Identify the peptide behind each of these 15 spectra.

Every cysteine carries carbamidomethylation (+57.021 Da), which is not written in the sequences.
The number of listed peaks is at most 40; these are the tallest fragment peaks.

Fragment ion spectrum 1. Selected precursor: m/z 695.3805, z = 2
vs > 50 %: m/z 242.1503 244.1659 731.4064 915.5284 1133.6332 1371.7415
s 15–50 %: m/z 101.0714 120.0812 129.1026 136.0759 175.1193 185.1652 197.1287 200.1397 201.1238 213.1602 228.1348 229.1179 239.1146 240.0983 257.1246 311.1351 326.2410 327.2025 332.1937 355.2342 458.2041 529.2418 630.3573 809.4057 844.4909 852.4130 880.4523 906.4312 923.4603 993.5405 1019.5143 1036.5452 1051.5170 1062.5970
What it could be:
1. QQAFALTEVVQR: 99%
What each peak is: a(1) (101.0714), imm(F) (120.0812), y(1) (175.1193), b(2)-18 (239.1146), b(2)-17 (240.0983), b(2) (257.1246), b(3)-17 (311.1351), internal VVQ (327.2025), b(4)-17 (458.2041), b(5)-17 (529.2418), y(5) (630.3573), y(6) (731.4064), y(7) (844.4909), y(8) (915.5284), y(9) (1062.5970), y(10) (1133.6332)

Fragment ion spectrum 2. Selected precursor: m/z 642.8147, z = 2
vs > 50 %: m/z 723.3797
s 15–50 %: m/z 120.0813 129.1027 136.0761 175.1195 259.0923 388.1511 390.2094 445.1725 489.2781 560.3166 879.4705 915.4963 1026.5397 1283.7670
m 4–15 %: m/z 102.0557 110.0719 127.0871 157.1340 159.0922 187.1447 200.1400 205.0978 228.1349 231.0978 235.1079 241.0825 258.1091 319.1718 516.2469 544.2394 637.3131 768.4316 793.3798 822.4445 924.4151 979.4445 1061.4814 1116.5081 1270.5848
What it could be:
1. EEFGVYAVASGR: 99%
What each peak is: a(1) (102.0557), imm(F) (120.0813), imm(Y) (136.0761), y(1) (175.1195), internal FG (205.0978), a(2) (231.0978), internal YA (235.1079), b(2)-18 (241.0825), b(2) (259.0923), y(3) (319.1718), b(3)-18 (388.1511), y(4) (390.2094), b(4)-18 (445.1725), y(5) (489.2781), b(5)-18 (544.2394), y(6) (560.3166), y(7) (723.3797), y(8) (822.4445), y(9) (879.4705), y(10) (1026.5397)

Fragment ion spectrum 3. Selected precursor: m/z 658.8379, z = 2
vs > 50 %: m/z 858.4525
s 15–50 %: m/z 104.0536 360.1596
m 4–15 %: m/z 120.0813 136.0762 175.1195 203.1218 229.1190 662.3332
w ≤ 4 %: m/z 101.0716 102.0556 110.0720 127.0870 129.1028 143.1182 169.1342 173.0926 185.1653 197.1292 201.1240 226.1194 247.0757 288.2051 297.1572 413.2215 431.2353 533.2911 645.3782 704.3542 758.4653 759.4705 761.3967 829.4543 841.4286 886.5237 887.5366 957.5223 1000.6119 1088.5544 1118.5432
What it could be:
1. LDMVPVECVVR: 99%
What each peak is: imm(E) (102.0556), imm(M) (104.0536), internal VP-28 (169.1342), y(1) (175.1195), internal VP (197.1292), a(2) (201.1240), b(2) (229.1190), internal DM (247.0757), b(3) (360.1596), y(4) (533.2911), y(5) (662.3332), y(6) (761.3967), y(7)-17 (841.4286), y(7) (858.4525), y(8) (957.5223), y(9) (1088.5544)

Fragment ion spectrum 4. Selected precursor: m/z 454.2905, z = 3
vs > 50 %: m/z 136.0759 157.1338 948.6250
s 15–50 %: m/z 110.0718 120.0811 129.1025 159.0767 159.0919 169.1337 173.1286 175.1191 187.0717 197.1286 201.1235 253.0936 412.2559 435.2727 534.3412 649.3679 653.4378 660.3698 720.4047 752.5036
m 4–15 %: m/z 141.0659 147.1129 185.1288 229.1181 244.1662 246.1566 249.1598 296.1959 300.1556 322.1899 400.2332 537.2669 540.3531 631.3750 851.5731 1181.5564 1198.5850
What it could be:
1. AIDLPVVIKPAPK: 99%
What each peak is: y(1)-18 (129.1025), y(1) (147.1129), a(2) (157.1338), b(2) (185.1288), y(2) (244.1662), internal PVV (296.1959), b(3) (300.1556), y(4) (412.2559), y(5) (540.3531), y(6) (653.4378), y(7) (752.5036), y(8) (851.5731), y(9) (948.6250)

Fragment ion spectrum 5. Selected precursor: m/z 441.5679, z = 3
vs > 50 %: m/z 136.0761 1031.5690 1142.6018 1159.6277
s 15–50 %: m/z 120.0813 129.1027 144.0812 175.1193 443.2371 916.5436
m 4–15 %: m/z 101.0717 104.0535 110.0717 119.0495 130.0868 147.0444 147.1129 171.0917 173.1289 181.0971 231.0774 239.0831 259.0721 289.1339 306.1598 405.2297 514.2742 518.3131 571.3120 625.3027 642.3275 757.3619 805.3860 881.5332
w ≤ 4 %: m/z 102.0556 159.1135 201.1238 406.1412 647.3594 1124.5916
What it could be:
1. YQDRLEIVMR: 99%
What each peak is: imm(Q) (101.0717), imm(E) (102.0556), imm(M) (104.0535), imm(Y) (136.0761), y(1) (175.1193), y(2)-17 (289.1339), y(2) (306.1598), y(3) (405.2297), y(4) (518.3131), y(9)-18^2 (571.3120), y(5) (647.3594), b(6) (805.3860), y(7) (916.5436), y(8) (1031.5690), y(9)-17 (1142.6018), y(9) (1159.6277)

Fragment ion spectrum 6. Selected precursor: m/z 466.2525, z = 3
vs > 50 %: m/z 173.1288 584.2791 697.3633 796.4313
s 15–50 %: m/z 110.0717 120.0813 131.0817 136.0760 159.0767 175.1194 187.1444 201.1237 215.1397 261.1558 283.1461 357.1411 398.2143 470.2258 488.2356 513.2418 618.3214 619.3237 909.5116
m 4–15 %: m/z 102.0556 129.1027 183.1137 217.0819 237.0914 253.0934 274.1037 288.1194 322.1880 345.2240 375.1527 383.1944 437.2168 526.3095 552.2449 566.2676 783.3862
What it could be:
1. LSADTLVIADHNK: 99%
What each peak is: imm(H) (110.0717), y(1)-18 (129.1027), y(2)^2 (131.0817), internal SA (159.0767), a(2) (173.1288), b(2)-18 (183.1137), internal TL-28 (187.1444), b(2) (201.1237), internal TL (215.1397), internal DT (217.0819), internal DH (253.0934), y(2) (261.1558), internal SAD (274.1037), internal ADT (288.1194), internal SADT (375.1527), y(3) (398.2143), internal IADH (437.2168), b(5)-18 (470.2258), b(5) (488.2356), y(4) (513.2418), y(5)-18 (566.2676), y(5) (584.2791), y(6) (697.3633), y(7) (796.4313), y(8) (909.5116)

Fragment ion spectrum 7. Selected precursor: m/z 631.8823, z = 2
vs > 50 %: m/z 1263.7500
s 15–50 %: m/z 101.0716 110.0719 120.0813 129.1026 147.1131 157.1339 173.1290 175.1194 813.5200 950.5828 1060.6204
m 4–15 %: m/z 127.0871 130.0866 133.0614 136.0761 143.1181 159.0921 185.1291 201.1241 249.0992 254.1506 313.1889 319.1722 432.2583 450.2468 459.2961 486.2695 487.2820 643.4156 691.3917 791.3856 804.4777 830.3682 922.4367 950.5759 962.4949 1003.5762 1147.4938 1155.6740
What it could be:
1. AIQHGLAIAAGIK: 99%
What each peak is: imm(Q) (101.0716), imm(H) (110.0719), y(1)-18 (129.1026), y(1)-17 (130.0866), y(1) (147.1131), a(2) (157.1339), b(2) (185.1291), b(3) (313.1889), b(4) (450.2468), y(5) (459.2961), y(7) (643.4156), b(7) (691.3917), b(8) (804.4777), y(9) (813.5200), y(10) (950.5759), b(11) (1003.5762)

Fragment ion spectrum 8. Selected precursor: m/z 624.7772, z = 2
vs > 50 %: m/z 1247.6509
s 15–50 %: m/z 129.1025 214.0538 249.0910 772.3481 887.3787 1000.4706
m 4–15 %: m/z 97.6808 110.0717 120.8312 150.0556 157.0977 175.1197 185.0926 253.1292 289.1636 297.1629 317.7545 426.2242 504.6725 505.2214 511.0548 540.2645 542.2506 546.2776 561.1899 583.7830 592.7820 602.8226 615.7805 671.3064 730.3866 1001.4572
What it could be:
1. TM(ox)LDTMNHGGR: 99%
What each peak is: imm(H) (110.0717), y(1) (175.1197), b(2)-64 (185.0926), b(2) (249.0910), y(3) (289.1636), y(4) (426.2242), y(5) (540.2645), parent-64^2 (592.7820), parent-18^2 (615.7805), y(6) (671.3064), y(7) (772.3481), y(8) (887.3787), y(9) (1000.4706)

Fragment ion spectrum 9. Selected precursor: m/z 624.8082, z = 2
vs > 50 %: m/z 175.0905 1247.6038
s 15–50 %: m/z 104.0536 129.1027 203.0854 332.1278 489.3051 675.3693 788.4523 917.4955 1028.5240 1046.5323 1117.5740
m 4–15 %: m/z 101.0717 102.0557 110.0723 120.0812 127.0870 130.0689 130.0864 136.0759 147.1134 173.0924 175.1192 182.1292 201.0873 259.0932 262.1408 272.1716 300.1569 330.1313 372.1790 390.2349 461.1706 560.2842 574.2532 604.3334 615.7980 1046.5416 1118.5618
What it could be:
1. MAEELADVKDK: 99%
What each peak is: imm(E) (102.0557), imm(M) (104.0536), y(1)-18 (129.1027), y(1)-17 (130.0864), y(1) (147.1134), internal AE-28 (173.0924), a(2) (175.0905), internal AE (201.0873), b(2) (203.0854), internal EE (259.0932), y(2) (262.1408), internal LAD (300.1569), internal AEE (330.1313), b(3) (332.1278), internal EEL (372.1790), y(3) (390.2349), b(4) (461.1706), y(4) (489.3051), b(5) (574.2532), y(5) (604.3334), y(6) (675.3693), y(7) (788.4523), y(8) (917.4955), y(9)-18 (1028.5240), y(9) (1046.5323), y(10) (1117.5740)

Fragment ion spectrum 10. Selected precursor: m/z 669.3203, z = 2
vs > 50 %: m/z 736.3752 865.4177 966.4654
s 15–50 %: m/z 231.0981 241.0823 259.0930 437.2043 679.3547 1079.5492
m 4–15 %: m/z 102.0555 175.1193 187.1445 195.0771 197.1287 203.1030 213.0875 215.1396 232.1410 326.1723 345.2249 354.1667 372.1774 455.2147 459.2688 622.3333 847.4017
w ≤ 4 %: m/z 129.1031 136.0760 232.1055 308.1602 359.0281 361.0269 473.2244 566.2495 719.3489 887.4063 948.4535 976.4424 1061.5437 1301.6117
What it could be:
1. EELTEGGYNIGR: 99%
What each peak is: a(1) (102.0555), imm(Y) (136.0760), y(1) (175.1193), internal LT-28 (187.1445), internal LT-18 (197.1287), internal LT (215.1396), a(2) (231.0981), y(2) (232.1410), b(2)-18 (241.0823), b(2) (259.0930), y(3) (345.2249), b(3)-18 (354.1667), b(3) (372.1774), b(4)-18 (455.2147), y(4) (459.2688), b(4) (473.2244), y(5) (622.3333), y(6) (679.3547), y(7)-17 (719.3489), y(7) (736.3752), y(8)-18 (847.4017), y(8) (865.4177), y(9)-18 (948.4535), y(9) (966.4654), y(10)-18 (1061.5437), y(10) (1079.5492)

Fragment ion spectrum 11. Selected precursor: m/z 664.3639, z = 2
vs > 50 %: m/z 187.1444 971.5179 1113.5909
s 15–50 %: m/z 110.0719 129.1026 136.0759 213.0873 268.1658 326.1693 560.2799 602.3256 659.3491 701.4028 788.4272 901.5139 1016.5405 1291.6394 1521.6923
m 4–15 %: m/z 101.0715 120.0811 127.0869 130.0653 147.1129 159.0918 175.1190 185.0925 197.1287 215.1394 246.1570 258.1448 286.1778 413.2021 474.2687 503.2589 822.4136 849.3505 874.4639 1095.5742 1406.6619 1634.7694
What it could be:
1. TLPDLSVQAQQK: 99%
What each peak is: imm(Q) (101.0715), y(1)-18 (129.1026), y(1) (147.1129), a(2) (187.1444), b(2)-18 (197.1287), b(2) (215.1394), y(2)-17 (258.1448), internal LPD (326.1693), internal PDLS (413.2021), y(4) (474.2687), y(5) (602.3256), y(6) (701.4028), y(7) (788.4272), y(8) (901.5139), y(9) (1016.5405), y(10)-18 (1095.5742), y(10) (1113.5909)

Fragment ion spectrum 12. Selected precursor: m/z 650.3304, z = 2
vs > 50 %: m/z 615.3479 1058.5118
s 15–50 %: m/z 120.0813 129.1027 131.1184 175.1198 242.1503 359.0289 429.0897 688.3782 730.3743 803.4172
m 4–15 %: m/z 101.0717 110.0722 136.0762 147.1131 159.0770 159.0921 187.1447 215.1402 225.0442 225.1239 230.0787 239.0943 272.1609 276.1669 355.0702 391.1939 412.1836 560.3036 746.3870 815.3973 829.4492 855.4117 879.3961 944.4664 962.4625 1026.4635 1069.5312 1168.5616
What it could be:
1. LQNDVDPIETR: 99%
What each peak is: imm(Q) (101.0717), y(1) (175.1198), b(2)-17 (225.1239), internal ND (230.0787), b(2) (242.1503), y(2) (276.1669), y(5) (615.3479), y(6) (730.3743), y(7) (829.4492), y(8) (944.4664), y(9) (1058.5118), y(10)-18 (1168.5616)

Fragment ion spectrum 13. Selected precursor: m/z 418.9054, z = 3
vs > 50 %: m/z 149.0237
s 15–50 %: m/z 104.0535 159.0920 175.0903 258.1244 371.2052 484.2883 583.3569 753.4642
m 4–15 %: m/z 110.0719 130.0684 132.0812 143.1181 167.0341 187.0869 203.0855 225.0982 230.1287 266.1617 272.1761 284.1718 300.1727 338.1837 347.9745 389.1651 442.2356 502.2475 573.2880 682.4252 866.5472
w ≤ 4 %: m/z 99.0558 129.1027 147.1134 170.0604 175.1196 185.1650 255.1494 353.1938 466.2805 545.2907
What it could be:
1. MAWLAVVISHK: 99%
What each peak is: imm(M) (104.0535), imm(H) (110.0719), y(1)-18 (129.1027), y(1) (147.1134), imm(W) (159.0920), a(2) (175.0903), b(2) (203.0855), internal SH (225.0982), internal AW-28 (230.1287), internal AW (258.1244), y(2)-18 (266.1617), internal WL-28 (272.1761), y(2) (284.1718), internal WL (300.1727), internal ISH (338.1837), y(3)-18 (353.1938), y(3) (371.2052), b(3) (389.1651), y(4)-18 (466.2805), y(4) (484.2883), b(4) (502.2475), a(5) (545.2907), b(5) (573.2880), y(5) (583.3569), y(6) (682.4252), y(7) (753.4642), y(8) (866.5472)

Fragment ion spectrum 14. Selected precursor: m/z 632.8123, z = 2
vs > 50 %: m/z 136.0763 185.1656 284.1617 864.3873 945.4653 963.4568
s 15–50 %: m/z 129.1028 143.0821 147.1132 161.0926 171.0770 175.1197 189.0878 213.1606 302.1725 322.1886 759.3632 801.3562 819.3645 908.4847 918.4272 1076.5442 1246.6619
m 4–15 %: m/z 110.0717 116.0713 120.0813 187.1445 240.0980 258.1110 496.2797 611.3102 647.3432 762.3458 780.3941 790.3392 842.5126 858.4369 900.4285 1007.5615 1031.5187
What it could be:
1. TSLHFAMMQAK: 90%
What each peak is: imm(H) (110.0717), imm(F) (120.0813), y(1)-18 (129.1028), y(1) (147.1132), a(2) (161.0926), b(2)-18 (171.0770), b(2) (189.0878), b(3)-18 (284.1617), b(3) (302.1725), y(8) (963.4568), y(9) (1076.5442)

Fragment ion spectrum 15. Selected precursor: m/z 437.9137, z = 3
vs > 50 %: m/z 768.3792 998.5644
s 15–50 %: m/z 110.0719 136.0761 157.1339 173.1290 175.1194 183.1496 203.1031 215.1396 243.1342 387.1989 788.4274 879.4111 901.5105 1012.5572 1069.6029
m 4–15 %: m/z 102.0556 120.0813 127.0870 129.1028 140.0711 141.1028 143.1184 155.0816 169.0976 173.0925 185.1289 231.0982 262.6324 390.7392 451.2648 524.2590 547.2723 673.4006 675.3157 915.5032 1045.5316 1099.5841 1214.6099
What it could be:
1. IEAPLDEQLKR: 99%
What each peak is: imm(E) (102.0556), internal AP-28 (141.1028), internal AP (169.0976), y(1) (175.1194), a(2) (215.1396), b(2) (243.1342), y(7)^2 (451.2648), y(5) (673.4006), b(7) (768.3792), y(6) (788.4274), b(8)-17 (879.4111), y(7) (901.5105), y(8) (998.5644), y(9) (1069.6029)

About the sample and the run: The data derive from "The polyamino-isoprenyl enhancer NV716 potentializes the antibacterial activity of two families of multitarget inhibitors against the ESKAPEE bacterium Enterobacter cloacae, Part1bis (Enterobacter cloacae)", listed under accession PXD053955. The sample material stems from Enterobacter cloacae. The protease here was trypsin. Note that the instrument was Q Exactive Plus. Processing: isotope clusters collapsed and converted to charge 1; other peaks left as measured.